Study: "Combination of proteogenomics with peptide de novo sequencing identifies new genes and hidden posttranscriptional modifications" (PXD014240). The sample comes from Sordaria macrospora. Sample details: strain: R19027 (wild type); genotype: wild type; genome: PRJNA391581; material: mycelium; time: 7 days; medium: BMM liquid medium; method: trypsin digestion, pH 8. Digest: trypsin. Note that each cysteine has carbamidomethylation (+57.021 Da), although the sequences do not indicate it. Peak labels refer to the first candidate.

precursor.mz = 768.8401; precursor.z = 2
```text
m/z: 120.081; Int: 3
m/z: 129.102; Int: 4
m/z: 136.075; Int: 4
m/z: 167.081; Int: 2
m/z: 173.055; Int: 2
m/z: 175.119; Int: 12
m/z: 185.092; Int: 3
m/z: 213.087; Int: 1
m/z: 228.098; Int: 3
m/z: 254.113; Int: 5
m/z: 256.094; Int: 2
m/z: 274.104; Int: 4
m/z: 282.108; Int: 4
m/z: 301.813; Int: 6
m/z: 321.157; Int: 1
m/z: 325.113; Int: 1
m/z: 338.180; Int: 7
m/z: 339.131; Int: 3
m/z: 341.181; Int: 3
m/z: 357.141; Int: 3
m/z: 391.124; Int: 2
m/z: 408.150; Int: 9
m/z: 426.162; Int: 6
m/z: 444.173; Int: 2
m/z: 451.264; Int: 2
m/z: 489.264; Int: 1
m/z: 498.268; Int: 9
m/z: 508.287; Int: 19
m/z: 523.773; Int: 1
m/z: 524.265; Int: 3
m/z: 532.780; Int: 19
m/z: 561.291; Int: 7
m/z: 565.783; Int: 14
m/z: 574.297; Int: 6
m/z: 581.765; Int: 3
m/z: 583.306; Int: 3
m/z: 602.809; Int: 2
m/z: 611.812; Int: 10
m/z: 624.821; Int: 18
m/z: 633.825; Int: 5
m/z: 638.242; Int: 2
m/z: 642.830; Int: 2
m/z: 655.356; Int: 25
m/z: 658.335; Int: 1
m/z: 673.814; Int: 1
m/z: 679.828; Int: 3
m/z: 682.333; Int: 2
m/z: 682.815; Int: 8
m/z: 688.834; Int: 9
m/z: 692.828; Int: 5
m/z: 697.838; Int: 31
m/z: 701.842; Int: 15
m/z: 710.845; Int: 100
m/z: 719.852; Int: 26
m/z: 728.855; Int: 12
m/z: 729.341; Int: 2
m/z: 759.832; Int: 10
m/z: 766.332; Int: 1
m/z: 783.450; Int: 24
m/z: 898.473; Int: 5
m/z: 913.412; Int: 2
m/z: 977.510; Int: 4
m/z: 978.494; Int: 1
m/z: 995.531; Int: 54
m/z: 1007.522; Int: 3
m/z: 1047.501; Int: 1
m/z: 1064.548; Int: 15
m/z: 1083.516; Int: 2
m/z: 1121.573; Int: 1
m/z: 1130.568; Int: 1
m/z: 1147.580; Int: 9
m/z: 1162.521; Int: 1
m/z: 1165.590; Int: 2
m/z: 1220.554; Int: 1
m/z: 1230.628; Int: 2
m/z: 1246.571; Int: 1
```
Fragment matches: 120.081: F immonium | 136.075: Y immonium | 173.055: b2 | 175.119: y1 | 185.092: internal-PD-CO | 213.087: internal-PD | 256.094: b3-H2O | 274.104: b3 | 321.157: y2-NH3 | 338.180: y2 | 341.181: internal-PDK | 357.141: b4-H2O | 444.173: b5-H3PO4 | 451.264: y3 | 489.264: y8-H2O++ | 498.268: y8++ | 508.287: y4 | 532.780: y9-H3PO4++ | 581.765: y9++ | 583.306: y10-H3PO4++ | 633.825: y11-H3PO4++ | 655.356: y5 | 673.814: y11-H2O++ | 682.815: y11++ | 719.852: precursor-H3PO4++ | 759.832: precursor-H2O++ | 783.450: y6 | 898.473: y7 | 977.510: y8-H2O | 978.494: y8-NH3 | 995.531: y8 | 1064.548: y9-H3PO4 | 1162.521: y9 | 1165.590: y10-H3PO4
Proposed sequence: GDTTS(+79.97)PDKFGLYR
Match probability: 0.99
Modifications: phosphorylation on S5
Molecular formula: C64H98N17O25P
Monoisotopic mass: 1535.6657 Da
Bonds covered: 11 of 12
From protein: Uncharacterized protein (SMACR_02699, A0A8S9A2H6)
Measured neutral mass: 1535.666 Da
Stretches of unproven order: G1-D2